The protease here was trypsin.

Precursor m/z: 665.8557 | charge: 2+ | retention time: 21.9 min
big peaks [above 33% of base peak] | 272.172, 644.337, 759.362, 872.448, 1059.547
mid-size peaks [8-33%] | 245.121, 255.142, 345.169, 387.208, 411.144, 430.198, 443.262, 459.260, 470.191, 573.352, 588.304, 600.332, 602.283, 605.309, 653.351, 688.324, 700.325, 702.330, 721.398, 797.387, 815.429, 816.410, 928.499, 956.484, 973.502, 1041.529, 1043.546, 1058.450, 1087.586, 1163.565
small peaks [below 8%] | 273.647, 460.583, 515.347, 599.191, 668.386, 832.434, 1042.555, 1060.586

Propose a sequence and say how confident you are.
MLLTLDEKDPR (confidence 0.99)

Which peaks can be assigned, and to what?
255.142	y2-17
272.172	y2
459.260	b4
600.332	y10^2
644.337	y5
759.362	y6
816.410	b7
872.448	y7
956.484	y8-17
973.502	y8
1041.529	b9-18
1059.547	b9

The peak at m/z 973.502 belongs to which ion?
m/z 973.502 = y8; the last 8 residues (TLDEKDPR), charge 1+.